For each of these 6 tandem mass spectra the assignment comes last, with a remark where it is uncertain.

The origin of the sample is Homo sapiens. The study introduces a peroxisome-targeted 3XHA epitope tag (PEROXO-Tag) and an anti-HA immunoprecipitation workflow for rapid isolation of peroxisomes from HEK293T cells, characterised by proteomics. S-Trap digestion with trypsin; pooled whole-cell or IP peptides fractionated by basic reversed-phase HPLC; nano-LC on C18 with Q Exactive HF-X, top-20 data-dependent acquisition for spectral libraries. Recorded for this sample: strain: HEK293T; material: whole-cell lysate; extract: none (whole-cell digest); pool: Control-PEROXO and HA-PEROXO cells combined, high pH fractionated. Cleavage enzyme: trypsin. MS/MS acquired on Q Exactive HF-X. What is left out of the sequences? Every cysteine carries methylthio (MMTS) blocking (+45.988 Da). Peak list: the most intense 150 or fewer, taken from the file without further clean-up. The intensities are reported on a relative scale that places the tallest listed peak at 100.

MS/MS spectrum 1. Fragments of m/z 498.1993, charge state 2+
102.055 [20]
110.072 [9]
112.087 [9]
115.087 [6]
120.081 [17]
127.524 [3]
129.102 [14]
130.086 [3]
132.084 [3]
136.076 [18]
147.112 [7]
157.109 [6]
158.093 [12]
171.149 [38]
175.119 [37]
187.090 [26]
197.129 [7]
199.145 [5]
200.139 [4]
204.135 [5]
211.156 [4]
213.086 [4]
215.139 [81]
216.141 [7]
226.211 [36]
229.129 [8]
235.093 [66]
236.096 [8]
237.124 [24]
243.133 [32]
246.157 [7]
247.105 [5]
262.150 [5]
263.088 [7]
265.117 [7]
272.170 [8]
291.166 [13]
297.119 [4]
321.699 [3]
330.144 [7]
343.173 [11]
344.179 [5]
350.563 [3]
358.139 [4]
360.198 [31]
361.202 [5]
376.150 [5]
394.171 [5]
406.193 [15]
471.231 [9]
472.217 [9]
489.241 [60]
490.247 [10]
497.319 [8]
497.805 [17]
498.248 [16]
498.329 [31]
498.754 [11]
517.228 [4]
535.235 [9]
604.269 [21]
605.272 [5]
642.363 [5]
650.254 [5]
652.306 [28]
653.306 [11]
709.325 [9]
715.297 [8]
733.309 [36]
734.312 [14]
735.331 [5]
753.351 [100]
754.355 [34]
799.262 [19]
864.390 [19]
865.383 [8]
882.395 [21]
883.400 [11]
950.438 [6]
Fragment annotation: y1 +R = 175.119, y2 +A = 246.157, y3 +N = 360.198, y4 +E = 489.241, y5 +D = 604.269, y6 +E = 733.309, b2 +CL = 263.088, y1-H2O = 157.109, y1-NH3 = 158.093, y2-NH3 = 229.129, y3-NH3 = 343.173, y4-H2O = 471.231, y4-NH3 = 472.217, y6-H2O = 715.297, a2 = 235.093, E immonium = 102.055, R-NH3 immonium = 112.087, a2 isotope = 236.096, y3-NH3 isotope = 344.179, y3 isotope = 361.202, y4 isotope = 490.247, y5 isotope = 605.272, y6 isotope = 734.312
Top candidate: CLEDENAR
Reliability: confident

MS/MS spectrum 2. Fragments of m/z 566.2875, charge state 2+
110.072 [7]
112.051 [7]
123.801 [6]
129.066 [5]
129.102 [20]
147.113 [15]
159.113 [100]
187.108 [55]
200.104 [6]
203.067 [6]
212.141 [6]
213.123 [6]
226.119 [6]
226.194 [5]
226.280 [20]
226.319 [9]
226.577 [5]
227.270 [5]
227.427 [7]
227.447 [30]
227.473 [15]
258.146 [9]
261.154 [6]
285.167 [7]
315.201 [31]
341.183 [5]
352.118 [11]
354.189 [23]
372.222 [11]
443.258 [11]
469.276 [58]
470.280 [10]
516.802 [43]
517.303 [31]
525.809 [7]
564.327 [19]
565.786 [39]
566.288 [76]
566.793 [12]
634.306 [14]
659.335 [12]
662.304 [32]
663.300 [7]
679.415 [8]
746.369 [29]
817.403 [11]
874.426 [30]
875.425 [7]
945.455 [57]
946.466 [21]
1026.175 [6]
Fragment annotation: y1 +K = 147.113, y3 +PA = 315.201, y5 +GA = 443.258, y7 +SE = 659.335, y8 +S = 746.369, y9 +A = 817.403, y10 +G = 874.426, y11 +A = 945.455, b2 +SV = 187.108, b3 +A = 258.146, y1-H2O = 129.102, a2 = 159.113, precursor^2+ = 566.288, AG internal = 129.066, AGA internal = 200.104, GAP internal = 226.119, precursor^2+ isotope = 566.793, y10 isotope = 875.425, y11 isotope = 946.466
Top candidate: SVAGASSEGAPAK
Reliability: confident

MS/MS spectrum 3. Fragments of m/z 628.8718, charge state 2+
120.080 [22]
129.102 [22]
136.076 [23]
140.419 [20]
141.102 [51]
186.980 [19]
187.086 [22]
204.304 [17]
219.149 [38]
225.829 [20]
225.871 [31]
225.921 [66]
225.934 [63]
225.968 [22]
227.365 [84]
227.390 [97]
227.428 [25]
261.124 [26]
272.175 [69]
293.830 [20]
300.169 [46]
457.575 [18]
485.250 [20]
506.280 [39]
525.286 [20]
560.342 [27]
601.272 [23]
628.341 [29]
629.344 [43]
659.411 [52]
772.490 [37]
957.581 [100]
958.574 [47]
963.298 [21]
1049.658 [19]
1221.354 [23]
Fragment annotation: y5 = 560.342, y6 +V = 659.411, y7 +L = 772.490, y9 +NA = 957.581, b2 +IW = 300.169, b4 +NA = 485.250, y1-H2O = 129.102, a2 = 272.175
Top candidate: IWNALVTALQK
Reliability: probable

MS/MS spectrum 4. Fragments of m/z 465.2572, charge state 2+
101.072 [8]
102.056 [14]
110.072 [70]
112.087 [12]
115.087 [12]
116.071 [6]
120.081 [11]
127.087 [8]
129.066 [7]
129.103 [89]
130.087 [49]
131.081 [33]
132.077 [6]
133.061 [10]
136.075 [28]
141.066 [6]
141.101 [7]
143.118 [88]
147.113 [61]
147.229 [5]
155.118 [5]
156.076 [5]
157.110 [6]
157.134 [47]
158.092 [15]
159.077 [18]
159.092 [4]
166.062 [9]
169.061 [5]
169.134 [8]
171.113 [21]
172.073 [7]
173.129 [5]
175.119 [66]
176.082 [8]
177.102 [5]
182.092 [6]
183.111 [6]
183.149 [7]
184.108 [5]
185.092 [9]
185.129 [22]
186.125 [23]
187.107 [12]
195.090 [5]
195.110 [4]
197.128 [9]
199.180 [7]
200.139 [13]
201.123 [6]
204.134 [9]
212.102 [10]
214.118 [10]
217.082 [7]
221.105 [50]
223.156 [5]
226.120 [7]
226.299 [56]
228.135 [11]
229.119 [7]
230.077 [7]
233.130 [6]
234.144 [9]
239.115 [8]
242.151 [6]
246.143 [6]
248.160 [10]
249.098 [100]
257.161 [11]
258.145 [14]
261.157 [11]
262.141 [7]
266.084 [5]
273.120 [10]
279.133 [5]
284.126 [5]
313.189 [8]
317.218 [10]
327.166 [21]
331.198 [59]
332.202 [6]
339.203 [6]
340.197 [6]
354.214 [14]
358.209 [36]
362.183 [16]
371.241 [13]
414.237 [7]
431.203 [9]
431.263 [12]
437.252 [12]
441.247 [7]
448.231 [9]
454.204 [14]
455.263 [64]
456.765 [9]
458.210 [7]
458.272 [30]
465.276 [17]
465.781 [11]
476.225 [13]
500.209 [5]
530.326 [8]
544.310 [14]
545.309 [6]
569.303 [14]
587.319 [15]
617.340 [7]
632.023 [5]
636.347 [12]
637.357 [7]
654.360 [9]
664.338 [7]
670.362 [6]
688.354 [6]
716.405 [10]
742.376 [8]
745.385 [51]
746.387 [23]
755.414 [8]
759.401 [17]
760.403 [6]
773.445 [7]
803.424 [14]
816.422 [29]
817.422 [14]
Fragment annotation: y1 +R = 175.119, y3 +PV = 371.241, y4 +S = 458.272, y5 +E = 587.319, y7 +GT = 745.385, y8 +A = 816.422, b2 +LA = 185.129, b3 +G = 242.151, y1-H2O = 157.110, y1-NH3 = 158.092, y2-NH3 = 257.161, y3-NH3 = 354.214, y4-NH3 = 441.247, y5-H2O = 569.303, a2 = 157.134, E immonium = 102.056, R-NH3 immonium = 112.087, y7 isotope = 746.387, y8 isotope = 817.422
Top candidate: LAGTESPVR
Reliability: confident

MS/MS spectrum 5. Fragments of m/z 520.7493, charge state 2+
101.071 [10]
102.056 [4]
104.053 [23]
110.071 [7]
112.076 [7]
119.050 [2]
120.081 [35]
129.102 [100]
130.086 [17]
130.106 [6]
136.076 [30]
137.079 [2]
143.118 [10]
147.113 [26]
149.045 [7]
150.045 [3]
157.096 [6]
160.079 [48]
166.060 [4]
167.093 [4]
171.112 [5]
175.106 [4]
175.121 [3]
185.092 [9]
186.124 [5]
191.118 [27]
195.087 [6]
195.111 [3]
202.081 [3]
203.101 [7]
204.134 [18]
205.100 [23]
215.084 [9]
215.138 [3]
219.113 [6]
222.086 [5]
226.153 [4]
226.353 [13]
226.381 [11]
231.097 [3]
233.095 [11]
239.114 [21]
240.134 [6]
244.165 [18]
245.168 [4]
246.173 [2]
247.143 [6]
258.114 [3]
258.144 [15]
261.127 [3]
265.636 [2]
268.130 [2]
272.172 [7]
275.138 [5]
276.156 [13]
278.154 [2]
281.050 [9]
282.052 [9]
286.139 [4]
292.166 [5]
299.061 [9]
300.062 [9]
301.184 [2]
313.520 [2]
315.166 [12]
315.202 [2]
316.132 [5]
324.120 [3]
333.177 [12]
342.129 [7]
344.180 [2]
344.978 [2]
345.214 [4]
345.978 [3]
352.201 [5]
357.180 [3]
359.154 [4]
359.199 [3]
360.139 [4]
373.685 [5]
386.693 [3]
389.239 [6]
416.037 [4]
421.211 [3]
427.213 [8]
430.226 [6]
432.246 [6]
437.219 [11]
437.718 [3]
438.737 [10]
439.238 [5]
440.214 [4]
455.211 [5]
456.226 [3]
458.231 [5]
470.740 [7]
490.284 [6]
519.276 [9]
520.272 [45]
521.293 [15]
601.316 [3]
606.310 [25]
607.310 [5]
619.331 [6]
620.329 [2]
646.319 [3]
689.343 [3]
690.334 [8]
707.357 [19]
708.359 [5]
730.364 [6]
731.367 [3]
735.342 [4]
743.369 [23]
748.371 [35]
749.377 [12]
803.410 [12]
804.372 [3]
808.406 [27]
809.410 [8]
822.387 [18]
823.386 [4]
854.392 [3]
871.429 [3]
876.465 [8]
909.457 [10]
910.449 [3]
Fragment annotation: y1 +K = 147.113, y2 +G = 204.134, y3 +E = 333.177, y4 +V = 432.246, y6 +SS = 606.310, y7 +T = 707.357, y8 +T = 808.406, y9 +T = 909.457, b2 +MT = 233.095, y1-H2O = 129.102, y1-NH3 = 130.086, y2-H2O = 186.124, y3-H2O = 315.166, y7-H2O = 689.343, y7-NH3 = 690.334, b2-H2O = 215.084, b3-H2O = 316.132, a2 = 205.100, VEG-H2O internal = 268.130, VEG internal = 286.139, E immonium = 102.056, M immonium = 104.053, y1-H2O isotope = 130.106, y6 isotope = 607.310, y7 isotope = 708.359, y8 isotope = 809.410
Top candidate: MTTTSSVEGK
Reliability: confident

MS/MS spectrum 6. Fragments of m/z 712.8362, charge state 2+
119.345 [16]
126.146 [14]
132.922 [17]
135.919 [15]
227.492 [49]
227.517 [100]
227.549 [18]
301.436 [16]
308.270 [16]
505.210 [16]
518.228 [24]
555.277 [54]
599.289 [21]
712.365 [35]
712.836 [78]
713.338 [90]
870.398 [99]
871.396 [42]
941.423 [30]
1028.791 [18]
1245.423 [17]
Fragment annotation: y4 = 518.228, y8 = 870.398, y9 +A = 941.423, b6 = 555.277, precursor^2+ = 712.836, precursor^2+ isotope = 713.338, y8 isotope = 871.396
Top candidate: SPLGEAPPGTPPCR
Reliability: possible